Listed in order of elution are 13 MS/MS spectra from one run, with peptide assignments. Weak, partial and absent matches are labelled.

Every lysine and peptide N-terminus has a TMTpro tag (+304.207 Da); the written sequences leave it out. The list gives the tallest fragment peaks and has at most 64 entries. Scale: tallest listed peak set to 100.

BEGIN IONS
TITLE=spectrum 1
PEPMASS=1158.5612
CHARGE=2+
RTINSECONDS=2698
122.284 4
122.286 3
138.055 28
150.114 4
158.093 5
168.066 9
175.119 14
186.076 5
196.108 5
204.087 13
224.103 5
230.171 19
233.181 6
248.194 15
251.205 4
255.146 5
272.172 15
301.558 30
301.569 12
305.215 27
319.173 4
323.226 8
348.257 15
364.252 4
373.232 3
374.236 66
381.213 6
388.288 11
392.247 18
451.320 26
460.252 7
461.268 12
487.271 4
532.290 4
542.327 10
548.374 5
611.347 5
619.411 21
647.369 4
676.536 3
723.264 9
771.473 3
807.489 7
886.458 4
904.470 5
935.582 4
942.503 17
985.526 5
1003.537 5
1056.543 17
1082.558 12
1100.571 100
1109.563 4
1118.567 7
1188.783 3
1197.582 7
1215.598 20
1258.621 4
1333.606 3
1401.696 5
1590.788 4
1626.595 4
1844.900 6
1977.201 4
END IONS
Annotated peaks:
175.119 → y1 +R
272.172 → y2 +P
460.252 → y4 +ST
942.503 → y9
1100.571 → y11 +GT
1215.598 → y12 +N(+0.98)
1401.696 → y14 +SV
392.247 → b1 +S
647.369 → b4 +PAS
158.093 → y1-NH3
255.146 → y2-NH3
1082.558 → y11-H2O
1197.582 → y12-H2O
542.327 → b3-H2O
904.470 → b7-H3PO4
1003.537 → b8-H3PO4
1118.567 → b9-H3PO4
364.252 → a1
1109.563 → precursor-H3PO4^2+
305.215 → whole tag
Possible peptides:
- SPAST(+79.97)SSVN(+0.98)GTPGSQLSTPR [90%]
Formula: C86[13C]7H156N25[15N]2O39P
Calculated monoisotopic mass: 2315.0967 Da
Error: +4.8 ppm
Explained intensity: 40%

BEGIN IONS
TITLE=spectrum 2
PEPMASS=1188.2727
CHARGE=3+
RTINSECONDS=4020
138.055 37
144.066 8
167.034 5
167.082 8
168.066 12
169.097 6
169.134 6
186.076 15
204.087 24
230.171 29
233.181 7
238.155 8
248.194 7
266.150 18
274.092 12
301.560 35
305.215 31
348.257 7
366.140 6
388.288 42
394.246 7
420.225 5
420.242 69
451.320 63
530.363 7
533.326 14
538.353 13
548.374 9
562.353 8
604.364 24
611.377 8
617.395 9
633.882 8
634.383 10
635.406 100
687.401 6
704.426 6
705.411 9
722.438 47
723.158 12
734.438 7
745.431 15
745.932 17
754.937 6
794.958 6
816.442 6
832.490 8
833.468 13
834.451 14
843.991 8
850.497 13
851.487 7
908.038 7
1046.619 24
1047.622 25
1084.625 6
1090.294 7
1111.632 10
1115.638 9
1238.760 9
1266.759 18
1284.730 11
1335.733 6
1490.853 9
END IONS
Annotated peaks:
451.320 → y1 +K
705.411 → b4
834.451 → b5 +E
1266.759 → b6 +K
633.882 → b6^2+
734.438 → y4-CH4SO
687.401 → b4-H2O
816.442 → b5-H2O
548.374 → a3
1238.760 → a6
305.215 → whole tag
634.383 → b6^2+ isotope
Possible peptides:
- TGIEEKGELT(+79.97)DAYQ(+0.98)LQVAEEM(+15.99)AK [15%]
- TGIEEKGELT(+79.97)DAYQLQ(+0.98)VAEEM(+15.99)AK [10%]
- TGIEEKGELTDAY(+79.97)QLQVAEEM(+15.99)AK with an M+1 precursor [10%]
- TGIEEKGELT(+79.97)DAYQLQVAEEM(+15.99)AK with an M+1 precursor [5%]

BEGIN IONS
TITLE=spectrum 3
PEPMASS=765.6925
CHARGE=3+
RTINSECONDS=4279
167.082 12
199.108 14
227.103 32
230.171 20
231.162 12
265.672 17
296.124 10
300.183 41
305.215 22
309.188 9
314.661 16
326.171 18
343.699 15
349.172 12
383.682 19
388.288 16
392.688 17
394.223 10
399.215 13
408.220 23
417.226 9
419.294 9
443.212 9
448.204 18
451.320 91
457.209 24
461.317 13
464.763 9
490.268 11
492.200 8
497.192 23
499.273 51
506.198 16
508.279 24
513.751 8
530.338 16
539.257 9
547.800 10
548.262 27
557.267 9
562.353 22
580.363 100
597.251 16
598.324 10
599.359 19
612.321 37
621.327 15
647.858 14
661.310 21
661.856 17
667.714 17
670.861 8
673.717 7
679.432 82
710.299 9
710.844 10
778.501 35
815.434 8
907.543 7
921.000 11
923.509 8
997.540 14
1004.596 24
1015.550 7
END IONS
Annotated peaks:
451.320 → y1 +K
580.363 → y2 +E
679.432 → y3 +V
778.501 → y4 +V
907.543 → y5 +E
1004.596 → y6 +P
461.317 → b1 +R
231.162 → b1^2+
314.661 → b2^2+ +S(+79.97)
506.198 → b5^2+ +SS(+79.97)E
562.353 → y2-H2O
530.338 → b2-H3PO4
265.672 → b2-H3PO4^2+
309.188 → b3-H3PO4^2+
349.172 → b3-H2O^2+
392.688 → b4-H3PO4^2+
457.209 → b5-H3PO4^2+
497.192 → b5-H2O^2+
513.751 → b6-H3PO4^2+
597.251 → b7-H3PO4^2+
710.299 → b9-H3PO4^2+
199.108 → int PE-CO
227.103 → int PE
326.171 → int PEV
305.215 → whole tag
Possible peptides:
- RS(+79.97)SS(+79.97)ELS(+79.97)PEVVEK [55%]
- RS(+79.97)S(+79.97)SELS(+79.97)PEVVEK [45%]

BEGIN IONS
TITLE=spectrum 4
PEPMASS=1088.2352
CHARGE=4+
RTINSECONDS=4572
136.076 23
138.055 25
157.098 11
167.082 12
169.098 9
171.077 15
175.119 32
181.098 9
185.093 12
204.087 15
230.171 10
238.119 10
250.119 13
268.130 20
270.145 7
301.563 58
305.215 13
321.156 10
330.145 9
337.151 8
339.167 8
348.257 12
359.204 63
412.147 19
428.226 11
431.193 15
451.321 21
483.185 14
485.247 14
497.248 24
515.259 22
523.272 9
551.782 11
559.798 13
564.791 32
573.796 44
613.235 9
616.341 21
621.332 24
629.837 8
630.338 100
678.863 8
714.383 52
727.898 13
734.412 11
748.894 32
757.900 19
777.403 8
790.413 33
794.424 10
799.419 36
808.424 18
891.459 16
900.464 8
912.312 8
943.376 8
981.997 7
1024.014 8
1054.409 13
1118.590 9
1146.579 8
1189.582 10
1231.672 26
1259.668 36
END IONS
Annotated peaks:
175.119 → y1 +R
359.204 → y3 +PS
613.235 → y5 +SS(+79.97)
734.412 → b4
523.272 → b7^2+ +HSS
1146.579 → b8 +T
573.796 → b8^2+
1259.668 → b9 +L
630.338 → b9^2+
678.863 → b10^2+ +P
714.383 → b11^2+ +A
757.900 → b12^2+ +S
808.424 → b13^2+ +T
900.464 → b15^2+ +PS
981.997 → b16^2+ +Y
428.226 → y4-H3PO4
515.259 → y5-H3PO4
912.312 → y8-H2O
564.791 → b8-H2O^2+
621.332 → b9-H2O^2+
748.894 → b12-H2O^2+
799.419 → b13-H2O^2+
891.459 → b15-H2O^2+
1024.014 → b17-NH3^2+
1189.582 → b21-H3PO4^2+
1118.590 → a8
1231.672 → a9
157.098 → int PS-CO
167.082 → int PS-H2O
169.098 → int PA
185.093 → int PS
136.076 → imm(Y)
305.215 → whole tag
Possible peptides:
- SRGEHSSTLPASTPSYTSGTS(+79.97)PTSLSSLEEDSDSS(+79.97)PSR with an M+1 precursor [35%]
- SRGEHSSTLPASTPSYTSGTSPTSLSSLEEDS(+79.97)DSS(+79.97)PSR with an M+1 precursor [15%]
- SRGEHSSTLPASTPSYTS(+79.97)GTSPTSLSSLEEDSDSS(+79.97)PSR with an M+1 precursor [10%]
- SRGEHSSTLPASTPSYT(+79.97)SGTSPTSLSSLEEDSDSS(+79.97)PSR with an M+1 precursor [5%]

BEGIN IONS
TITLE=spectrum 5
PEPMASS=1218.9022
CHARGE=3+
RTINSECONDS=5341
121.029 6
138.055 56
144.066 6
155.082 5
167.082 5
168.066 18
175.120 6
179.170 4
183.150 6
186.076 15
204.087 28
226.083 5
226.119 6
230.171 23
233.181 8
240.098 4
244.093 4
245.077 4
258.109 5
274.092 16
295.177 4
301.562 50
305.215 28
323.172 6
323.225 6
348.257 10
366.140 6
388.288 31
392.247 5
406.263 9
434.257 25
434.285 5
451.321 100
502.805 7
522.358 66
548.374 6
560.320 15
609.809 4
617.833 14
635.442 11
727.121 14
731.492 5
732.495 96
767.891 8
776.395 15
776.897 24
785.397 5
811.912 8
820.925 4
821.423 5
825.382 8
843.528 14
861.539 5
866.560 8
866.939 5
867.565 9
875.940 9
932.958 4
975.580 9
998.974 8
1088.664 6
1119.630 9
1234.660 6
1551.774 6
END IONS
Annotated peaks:
451.321 → y1 +K
522.358 → y2 +A
635.442 → y3 +L
732.495 → y4 +P
861.539 → y5 +E
975.580 → y6 +N
1088.664 → y7 +L
434.257 → b1 +E
866.560 → b2 +K
843.528 → y5-H2O
825.382 → b9-H3PO4^2+
406.263 → a1
305.215 → whole tag
867.565 → b2 isotope
Possible peptides:
- EKS(+79.97)S(+79.97)DDTTDAQMDEQDLNEPLAK with an M+2 precursor [25%]
- EKSS(+79.97)DDT(+79.97)TDAQMDEQDLNEPLAK with an M+2 precursor [20%]
- EKSS(+79.97)DDTT(+79.97)DAQMDEQDLNEPLAK with an M+2 precursor [15%]
- EKS(+79.97)SDDT(+79.97)TDAQMDEQDLNEPLAK with an M+2 precursor [15%]

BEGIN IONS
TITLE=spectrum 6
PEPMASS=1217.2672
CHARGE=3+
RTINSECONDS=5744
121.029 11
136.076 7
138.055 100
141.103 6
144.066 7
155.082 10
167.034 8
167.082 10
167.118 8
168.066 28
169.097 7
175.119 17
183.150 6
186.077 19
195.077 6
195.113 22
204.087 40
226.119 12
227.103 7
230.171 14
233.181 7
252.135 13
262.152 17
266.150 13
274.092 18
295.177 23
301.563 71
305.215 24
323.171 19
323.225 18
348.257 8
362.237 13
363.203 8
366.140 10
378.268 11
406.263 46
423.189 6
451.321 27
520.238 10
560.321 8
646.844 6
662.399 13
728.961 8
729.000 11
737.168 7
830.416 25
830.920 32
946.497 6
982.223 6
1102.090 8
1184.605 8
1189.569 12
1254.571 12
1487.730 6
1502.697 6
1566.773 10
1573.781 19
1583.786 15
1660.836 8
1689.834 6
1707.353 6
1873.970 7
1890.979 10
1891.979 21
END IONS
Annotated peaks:
175.119 → y1 +R
262.152 → y2 +S
520.238 → y4 +EE
1189.569 → y11
1583.786 → y15
1890.979 → y18 +PPL
406.263 → b1 +T
646.844 → b10^2+
1566.773 → y15-NH3
1873.970 → y18-NH3
1573.781 → b13-NH3
830.416 → b14-H3PO4^2+
378.268 → a1
305.215 → whole tag
830.920 → b14-H3PO4^2+ isotope
1891.979 → y18 isotope
Possible peptides:
- TPASSSETARPSNS(+79.97)PPLPPSLPLTGTAEEESR with an M+2 precursor [75%]

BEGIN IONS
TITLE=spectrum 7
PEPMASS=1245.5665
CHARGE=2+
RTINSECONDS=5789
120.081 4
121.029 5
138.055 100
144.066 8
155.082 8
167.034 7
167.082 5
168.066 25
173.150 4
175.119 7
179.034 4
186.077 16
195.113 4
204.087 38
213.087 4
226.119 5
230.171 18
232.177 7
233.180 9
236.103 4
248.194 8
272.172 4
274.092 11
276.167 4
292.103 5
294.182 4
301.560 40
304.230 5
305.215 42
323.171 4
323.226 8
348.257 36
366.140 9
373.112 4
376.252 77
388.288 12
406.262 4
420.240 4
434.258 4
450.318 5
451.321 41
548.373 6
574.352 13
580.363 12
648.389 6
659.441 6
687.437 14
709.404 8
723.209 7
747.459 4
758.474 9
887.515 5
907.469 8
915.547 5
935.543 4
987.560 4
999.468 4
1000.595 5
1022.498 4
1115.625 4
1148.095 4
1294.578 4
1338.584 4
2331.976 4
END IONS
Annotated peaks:
451.321 → y1 +K
580.363 → y2 +E
709.404 → y3 +E
376.252 → b1 +A
574.352 → b3 +PT
687.437 → b4 +L
758.474 → b5 +A
887.515 → b6 +E
1000.595 → b7 +L
1115.625 → b8 +D
907.469 → y5-H3PO4
1022.498 → y6-H3PO4
348.257 → a1
659.441 → a4
305.215 → whole tag
Possible peptides:
- APTLAELDS(+79.97)SDS(+79.97)EEEK with an M+1 precursor [55%]
- APTLAELDSS(+79.97)DS(+79.97)EEEK with an M+1 precursor [40%]

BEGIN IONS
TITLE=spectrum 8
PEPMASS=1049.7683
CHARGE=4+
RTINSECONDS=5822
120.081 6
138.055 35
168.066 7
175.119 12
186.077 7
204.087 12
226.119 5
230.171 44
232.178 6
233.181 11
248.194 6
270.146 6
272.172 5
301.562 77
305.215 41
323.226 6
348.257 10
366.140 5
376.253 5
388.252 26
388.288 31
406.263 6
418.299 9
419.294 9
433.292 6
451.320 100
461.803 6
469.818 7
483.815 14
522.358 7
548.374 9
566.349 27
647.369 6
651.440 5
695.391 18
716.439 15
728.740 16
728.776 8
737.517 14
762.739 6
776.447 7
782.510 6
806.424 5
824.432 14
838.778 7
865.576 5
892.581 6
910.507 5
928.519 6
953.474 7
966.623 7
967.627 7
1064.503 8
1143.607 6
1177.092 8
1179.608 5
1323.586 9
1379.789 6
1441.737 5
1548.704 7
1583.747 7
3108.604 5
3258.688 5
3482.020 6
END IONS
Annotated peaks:
451.320 → y1 +K
566.349 → y2 +D
695.391 → y3 +E
824.432 → y4 +E
953.474 → y5 +E
737.517 → b1 +K
865.576 → b3 +GA
433.292 → b3^2+
966.623 → b4 +T
483.815 → b4^2+
806.424 → y4-H2O
1064.503 → y6-H2O
1323.586 → y9-H3PO4
1583.747 → y11-H3PO4
270.146 → int ATP
776.447 → int DKDI
120.081 → imm(F)
305.215 → whole tag
967.627 → b4 isotope
Possible peptides:
- KGATPAEDDEDKDIDLFGS(+79.97)DEEEEDK with an M+2 precursor [90%]
Formula: C151[13C]28H282N33[15N]8O70P
Calculated monoisotopic mass: 4193.0207 Da
Explained intensity: 38%
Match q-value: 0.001

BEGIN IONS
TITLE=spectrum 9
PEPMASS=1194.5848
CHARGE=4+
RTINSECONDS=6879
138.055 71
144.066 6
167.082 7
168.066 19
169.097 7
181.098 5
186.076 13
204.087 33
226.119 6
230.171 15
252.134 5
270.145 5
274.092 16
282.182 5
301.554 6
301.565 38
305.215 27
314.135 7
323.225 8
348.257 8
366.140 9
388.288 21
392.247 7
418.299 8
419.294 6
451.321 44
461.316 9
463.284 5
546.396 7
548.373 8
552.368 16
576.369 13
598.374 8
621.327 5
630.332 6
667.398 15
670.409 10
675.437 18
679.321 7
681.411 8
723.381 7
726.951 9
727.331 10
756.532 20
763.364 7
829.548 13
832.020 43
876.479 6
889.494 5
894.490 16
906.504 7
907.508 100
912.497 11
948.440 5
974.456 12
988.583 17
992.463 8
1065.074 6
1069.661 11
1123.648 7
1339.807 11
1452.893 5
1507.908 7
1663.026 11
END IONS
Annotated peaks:
451.321 → y1 +K
552.368 → y2 +T
681.411 → y3 +E
907.508 → y5 +PE
1339.807 → y6 +K
670.409 → y6^2+
1452.893 → y7 +L
726.951 → y7^2+
1663.026 → y9 +PI
832.020 → y9^2+
988.583 → y12^2+ +PTD
461.316 → b1 +R
598.374 → b2 +H
889.494 → y5-H2O
667.398 → b3-H3PO4
992.463 → b6-H3PO4
252.134 → int PTA-H2O
270.145 → int PTA
282.182 → int PAL
314.135 → int PTD
756.532 → int PILK
305.215 → whole tag
Possible peptides:
- RHS(+79.97)GTS(+79.97)PQAS(+79.97)PALLTEEGS(+79.97)PTAPTDPILKPEETK [15%]
- RHSGTS(+79.97)PQAS(+79.97)PALLT(+79.97)EEGS(+79.97)PTAPTDPILKPEETK [15%]
- RHS(+79.97)GTSPQAS(+79.97)PALLT(+79.97)EEGS(+79.97)PTAPTDPILKPEETK [10%]
- RHSGTS(+79.97)PQAS(+79.97)PALLTEEGS(+79.97)PT(+79.97)APTDPILKPEETK [10%]

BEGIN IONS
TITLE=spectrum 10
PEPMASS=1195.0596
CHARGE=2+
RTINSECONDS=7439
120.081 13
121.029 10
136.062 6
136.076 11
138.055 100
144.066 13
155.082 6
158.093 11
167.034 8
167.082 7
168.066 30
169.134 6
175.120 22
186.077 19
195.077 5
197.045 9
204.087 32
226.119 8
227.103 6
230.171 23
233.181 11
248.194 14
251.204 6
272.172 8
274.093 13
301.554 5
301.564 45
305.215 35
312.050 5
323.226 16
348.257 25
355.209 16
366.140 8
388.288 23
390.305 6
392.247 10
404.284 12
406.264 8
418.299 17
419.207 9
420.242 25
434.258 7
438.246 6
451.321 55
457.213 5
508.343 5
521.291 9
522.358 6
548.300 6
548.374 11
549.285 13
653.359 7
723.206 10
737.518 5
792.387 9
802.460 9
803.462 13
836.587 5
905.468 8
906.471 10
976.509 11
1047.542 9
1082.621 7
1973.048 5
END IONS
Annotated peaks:
175.120 → y1 +R
419.207 → y3 +PM(+15.99)
420.242 → b1 +D
549.285 → b2 +E
792.387 → b4 +WG
905.468 → b5 +L
976.509 → b6 +A
1047.542 → b7 +A
158.093 → y1-NH3
355.209 → y3-CH4SO
392.247 → a1
521.291 → a2
305.215 → whole tag
906.471 → b5 isotope
Possible peptides:
- DEWGLAAPIS(+79.97)PGPLT(+79.97)PM(+15.99)R with an M+1 precursor [90%]
Formula: C94[13C]7H161N23[15N]2O35P2S
Calculated monoisotopic mass: 2387.0958 Da
Explained intensity: 22%
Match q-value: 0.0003

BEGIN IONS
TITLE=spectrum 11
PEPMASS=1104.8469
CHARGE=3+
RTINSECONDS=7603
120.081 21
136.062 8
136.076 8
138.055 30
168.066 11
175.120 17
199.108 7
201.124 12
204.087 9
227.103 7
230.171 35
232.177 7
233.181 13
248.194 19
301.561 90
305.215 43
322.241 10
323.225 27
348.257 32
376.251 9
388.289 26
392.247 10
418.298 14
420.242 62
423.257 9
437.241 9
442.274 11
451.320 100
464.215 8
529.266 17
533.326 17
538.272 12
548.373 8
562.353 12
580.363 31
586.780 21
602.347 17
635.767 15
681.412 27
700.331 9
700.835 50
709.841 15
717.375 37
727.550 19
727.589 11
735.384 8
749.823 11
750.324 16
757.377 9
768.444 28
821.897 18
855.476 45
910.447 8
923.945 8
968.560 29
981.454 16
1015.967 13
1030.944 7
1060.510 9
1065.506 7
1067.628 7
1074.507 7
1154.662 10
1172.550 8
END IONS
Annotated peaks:
451.320 → y1 +K
580.363 → y2 +E
681.412 → y3 +T
768.444 → y4 +S
855.476 → y5 +S
968.560 → y6 +I
1067.628 → y7 +V
1154.662 → y8 +S
420.242 → b1 +D
533.326 → b2 +L
700.331 → b3 +S(+79.97)
562.353 → y2-H2O
602.347 → b3-H3PO4
717.375 → b4-H3PO4
437.241 → b5-H3PO4^2+
635.767 → b8-H3PO4^2+
749.823 → b10-H3PO4^2+
392.247 → a1
201.124 → int IS
120.081 → imm(F)
305.215 → whole tag
750.324 → b10-H3PO4^2+ isotope
Possible peptides:
- DLS(+79.97)DRS(+79.97)N(+0.98)DIDLEGFDSVISSTEK with an M+1 precursor [90%]
Formula: C121[13C]14H219N29[15N]4O58P2
Calculated monoisotopic mass: 3310.5028 Da
Explained intensity: 46%

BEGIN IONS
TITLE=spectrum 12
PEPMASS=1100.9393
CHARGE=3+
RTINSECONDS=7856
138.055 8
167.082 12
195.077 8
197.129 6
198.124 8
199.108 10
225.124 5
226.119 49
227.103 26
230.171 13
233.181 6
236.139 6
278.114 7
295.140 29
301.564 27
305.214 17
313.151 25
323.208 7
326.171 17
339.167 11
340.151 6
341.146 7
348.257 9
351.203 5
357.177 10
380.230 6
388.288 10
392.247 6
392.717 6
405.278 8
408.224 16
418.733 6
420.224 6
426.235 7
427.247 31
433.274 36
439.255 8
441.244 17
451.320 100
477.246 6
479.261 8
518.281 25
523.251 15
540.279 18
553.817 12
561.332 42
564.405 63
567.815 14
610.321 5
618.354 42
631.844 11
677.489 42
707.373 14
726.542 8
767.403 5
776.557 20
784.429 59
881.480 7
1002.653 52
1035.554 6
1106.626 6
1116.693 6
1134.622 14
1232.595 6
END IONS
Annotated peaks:
451.320 → y1 +K
564.405 → y2 +L
677.489 → y3 +L
776.557 → y4 +V
1002.653 → y6 +PE
1116.693 → y7 +N
433.274 → b1 +Q
561.332 → b2 +Q
618.354 → b3 +G
1232.595 → b9
784.429 → b5-H3PO4
881.480 → b6-H3PO4
1035.554 → b8-H3PO4
1134.622 → b9-H3PO4
405.278 → a1
198.124 → int PQ-CO
199.108 → int PE-CO
226.119 → int PQ
227.103 → int PE
295.140 → int PQS-H2O
313.151 → int PQS
326.171 → int PEV
341.146 → int NPE
351.203 → int PPGV
357.177 → int QLD
426.235 → int PQSL
439.255 → int PEVL
479.261 → int PPGVQ
540.279 → int PQSLN
610.321 → int PGVQLD
305.214 → whole tag
Possible peptides:
- QQGPS(+79.97)PPGVQLDVAPQSLNPEVLLK with an M+1 precursor [98%]
Formula: C132[13C]14H242N33[15N]4O46P
Calculated monoisotopic mass: 3298.7823 Da
Explained intensity: 68%
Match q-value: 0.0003

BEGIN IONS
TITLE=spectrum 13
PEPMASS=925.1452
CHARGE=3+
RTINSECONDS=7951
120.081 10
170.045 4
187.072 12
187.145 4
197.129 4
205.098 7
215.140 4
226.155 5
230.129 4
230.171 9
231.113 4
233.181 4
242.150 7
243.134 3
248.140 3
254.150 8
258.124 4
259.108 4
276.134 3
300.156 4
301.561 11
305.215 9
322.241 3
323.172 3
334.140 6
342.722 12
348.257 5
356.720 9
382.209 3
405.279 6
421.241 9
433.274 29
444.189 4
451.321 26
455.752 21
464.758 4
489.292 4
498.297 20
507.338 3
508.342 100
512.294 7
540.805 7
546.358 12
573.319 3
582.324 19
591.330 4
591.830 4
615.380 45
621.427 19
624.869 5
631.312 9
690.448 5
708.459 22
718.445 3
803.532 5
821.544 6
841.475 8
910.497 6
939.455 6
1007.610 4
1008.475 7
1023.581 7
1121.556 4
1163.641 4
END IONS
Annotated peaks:
451.321 → y1 +K
508.342 → y2 +G
621.427 → y3 +L
708.459 → y4 +S
821.544 → y5 +L
1007.610 → y7 +GE
433.274 → b1 +Q
546.358 → b2 +L
939.455 → b5 +S(+79.97)PE
690.448 → y4-H2O
803.532 → y5-H2O
615.380 → b3-H3PO4
841.475 → b5-H3PO4
1008.475 → b6-H3PO4
1121.556 → b7-H3PO4
405.279 → a1
187.072 → int GE
187.145 → int TL-CO
197.129 → int TL-H2O
205.098 → int FG
215.140 → int TL
242.150 → int LQ
243.134 → int EL
248.140 → int QF-CO
276.134 → int QF
300.156 → int GEL
334.140 → int FGE
120.081 → imm(F)
305.215 → whole tag
Possible peptides:
- QLS(+79.97)PES(+79.97)LGTLQFGELSLGK with an M+1 precursor [60%]
- QLS(+79.97)PESLGT(+79.97)LQFGELSLGK with an M+1 precursor [35%]

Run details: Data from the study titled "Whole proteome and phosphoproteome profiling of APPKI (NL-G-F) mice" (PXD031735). Species sampled: Mus musculus. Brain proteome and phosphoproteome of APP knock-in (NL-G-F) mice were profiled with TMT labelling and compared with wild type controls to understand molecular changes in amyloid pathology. The sample: material: brain. Proteins were digested with trypsin. These are HCD spectra acquired on Q Exactive HF.